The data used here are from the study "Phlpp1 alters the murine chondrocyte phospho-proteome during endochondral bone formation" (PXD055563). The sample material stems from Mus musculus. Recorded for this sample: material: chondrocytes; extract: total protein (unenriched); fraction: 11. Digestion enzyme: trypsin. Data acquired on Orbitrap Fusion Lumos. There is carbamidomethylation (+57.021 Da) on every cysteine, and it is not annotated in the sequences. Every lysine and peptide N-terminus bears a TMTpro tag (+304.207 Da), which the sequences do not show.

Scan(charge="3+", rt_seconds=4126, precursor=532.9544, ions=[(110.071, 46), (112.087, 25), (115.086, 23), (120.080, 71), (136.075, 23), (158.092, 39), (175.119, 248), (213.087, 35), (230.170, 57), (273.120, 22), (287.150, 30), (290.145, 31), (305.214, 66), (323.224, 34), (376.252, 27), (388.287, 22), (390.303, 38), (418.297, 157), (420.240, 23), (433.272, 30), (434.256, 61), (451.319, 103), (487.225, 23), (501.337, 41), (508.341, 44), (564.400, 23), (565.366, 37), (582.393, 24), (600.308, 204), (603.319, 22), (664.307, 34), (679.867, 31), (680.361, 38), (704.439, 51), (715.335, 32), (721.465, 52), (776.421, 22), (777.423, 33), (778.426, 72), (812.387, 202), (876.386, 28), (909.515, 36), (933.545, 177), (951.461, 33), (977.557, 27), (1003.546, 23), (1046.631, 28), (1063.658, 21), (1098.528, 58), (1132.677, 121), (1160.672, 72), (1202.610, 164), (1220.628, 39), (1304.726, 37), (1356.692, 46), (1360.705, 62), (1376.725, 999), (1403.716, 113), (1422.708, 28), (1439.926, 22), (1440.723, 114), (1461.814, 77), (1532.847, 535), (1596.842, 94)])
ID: LFRPDLNM(ox)DR (firm, 99%)
Elemental formula: C63[13C]7H114N18[15N]2O20S | Monoisotopic mass: 1595.8415 Da | Precursor mass error: -0.1 ppm | Bond coverage: 8 of 9 | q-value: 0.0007 | From protein: Branched-chain-amino-acid aminotransferase, cytosolic (Bcat1, P24288) | Residues: 110-119 | Order taken from the database: P4-D5
Ion assignments: y1 +R (175.119), y2 +D (290.145), y5 +LNM(ox) (664.307), y7 +PD (876.386), b1 +L (418.297), b2 +F (565.366), b3 +R (721.465), b5 +PD (933.545), b6 +L (1046.631), b7 +N (1160.672), y1-17 (158.092), y2-17 (273.120), y4-64 (487.225), y5-64 (600.308), y6-64 (715.335), y7-64 (812.387), b3-17 (704.439), a1 (390.303), a7 (1132.677), precursor (1596.842), immonium R-17 (112.087), immonium F (120.080), whole tag (305.214)